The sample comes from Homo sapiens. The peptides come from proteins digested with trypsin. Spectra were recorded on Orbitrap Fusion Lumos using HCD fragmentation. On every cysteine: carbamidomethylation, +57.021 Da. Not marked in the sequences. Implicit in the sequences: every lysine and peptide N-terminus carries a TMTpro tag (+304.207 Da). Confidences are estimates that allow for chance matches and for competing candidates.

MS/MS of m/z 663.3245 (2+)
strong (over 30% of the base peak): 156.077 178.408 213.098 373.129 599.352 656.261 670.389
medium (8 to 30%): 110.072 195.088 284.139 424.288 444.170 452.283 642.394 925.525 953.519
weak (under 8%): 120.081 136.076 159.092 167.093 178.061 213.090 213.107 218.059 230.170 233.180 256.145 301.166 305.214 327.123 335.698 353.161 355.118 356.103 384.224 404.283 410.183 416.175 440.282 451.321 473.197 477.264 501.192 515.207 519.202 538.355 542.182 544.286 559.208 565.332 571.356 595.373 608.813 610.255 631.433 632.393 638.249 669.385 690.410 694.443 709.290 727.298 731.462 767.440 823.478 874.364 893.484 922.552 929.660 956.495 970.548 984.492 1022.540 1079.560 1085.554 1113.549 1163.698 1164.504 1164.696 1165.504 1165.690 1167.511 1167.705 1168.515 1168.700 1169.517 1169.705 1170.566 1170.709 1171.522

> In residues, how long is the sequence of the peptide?
Peptide length = 8 residues.

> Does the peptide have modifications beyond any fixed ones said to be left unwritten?
The answer is no.

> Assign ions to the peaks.
156.077 (y1 +H), 213.098 (y2 +G), 373.129 (y3 +C), 559.208 (y4 +W), 656.261 (y5 +P), 727.298 (y6 +A), 874.364 (y7 +F), 452.283 (b1 +F), 599.352 (b2 +F), 670.389 (b3 +A), 767.440 (b4 +P), 953.519 (b5 +W), 1113.549 (b6 +C), 1170.566 (b7 +G), 195.088 (y2-H2O), 355.118 (y3-H2O), 424.288 (a1), 571.356 (a2), 642.394 (a3), 925.525 (a5), 1085.554 (a6), 218.059 (int. CG), 256.145 (int. PW-CO), 284.139 (int. PW), 444.170 (int. PWC), 501.192 (int. PWCG), 515.207 (int. APWC), 110.072 (imm. H), 120.081 (imm. F), 159.092 (imm. W), 305.214 (intact tag)

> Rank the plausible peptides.
FFAPWCGH
Match confidence: secure, 99%
Alternatives: none close